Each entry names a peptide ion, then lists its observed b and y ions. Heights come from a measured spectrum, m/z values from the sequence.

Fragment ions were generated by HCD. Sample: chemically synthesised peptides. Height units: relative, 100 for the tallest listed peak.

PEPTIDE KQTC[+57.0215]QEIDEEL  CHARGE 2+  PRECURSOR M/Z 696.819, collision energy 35
132.102 , 72 y1;
257.161 , 14 b2;
261.145 , 15 y2;
323.652 , 5 b5(2+);
358.208 , 21 b3;
388.174 , 16 b6(2+);
502.229 , 5 b8(2+);
518.239 , 18 b4;
646.298 , 29 b5;
775.340 , 100 b6;
888.424 , 69 b7;
1003.451 , 90 b8;
1132.494 , 42 b9;
1261.536 , 11 b10

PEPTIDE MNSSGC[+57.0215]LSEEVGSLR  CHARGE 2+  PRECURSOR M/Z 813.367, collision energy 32
175.119 , 16 y1;
246.091 , 35 b2;
288.203 , 4 y2;
333.123 , 13 b3;
375.235 , 5 y3;
420.155 , 2 b4;
432.257 , 39 y4;
477.176 , 2 b5;
531.325 , 22 y5;
660.367 , 24 y6;
789.410 , 28 y7;
876.442 , 100 y8;
989.526 , 53 y9;
1149.557 , 30 y10;
1206.578 , 56 y11;
1293.610 , 38 y12;
1380.642 , 37 y13;
1494.685 , 4 y14

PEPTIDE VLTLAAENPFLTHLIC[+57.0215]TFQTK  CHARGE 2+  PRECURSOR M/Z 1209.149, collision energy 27
314.207 , 41 b3;
498.329 , 58 b5;
698.408 , 32 b7;
784.366 , 82 y6;
803.427 , 31 y13(2+);
812.451 , 50 b8;
960.488 , 29 y16(2+);
996.006 , 30 y17(2+);
1010.534 , 30 y8;
1147.593 , 44 y9;
1248.641 , 72 y10;
1605.846 , 100 y13;
1719.889 , 48 y14

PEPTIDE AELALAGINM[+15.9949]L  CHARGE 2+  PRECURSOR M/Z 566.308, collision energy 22
132.102 , 10 y1;
201.087 , 36 b2;
279.137 , 22 y2;
314.171 , 45 b3;
385.208 , 60 b4;
393.180 , 65 y3;
498.292 , 52 b5;
506.264 , 6 y4;
563.286 , 76 y5;
569.329 , 53 b6;
626.351 , 18 b7;
634.323 , 100 y6;
739.435 , 17 b8;
747.407 , 42 y7;
818.444 , 24 y8;
853.478 , 9 b9;
931.528 , 18 y9;
1000.513 , 18 b10

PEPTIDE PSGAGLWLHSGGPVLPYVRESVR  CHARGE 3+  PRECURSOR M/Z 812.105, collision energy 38
175.119 , 51 y1;
185.092 , 16 b2;
242.114 , 26 b3;
274.187 , 5 y2;
313.151 , 14 b4;
361.219 , 11 y3;
370.172 , 19 b5;
483.256 , 21 b6;
503.277 , 12 y8(2+);
657.880 , 10 y11(2+);
669.336 , 12 b7;
686.391 , 10 y12(2+);
714.902 , 45 y13(2+);
758.418 , 77 y14(2+);
782.420 , 11 b8;
826.947 , 100 y15(2+);
883.489 , 48 y16(2+);
919.478 , 6 b9;
976.529 , 46 y17(2+);
1005.548 , 18 y8;
1033.071 , 7 y18(2+);
1061.581 , 11 y19(2+);
1125.611 , 8 y21(2+);
1169.127 , 14 y22(2+);
1515.828 , 9 y14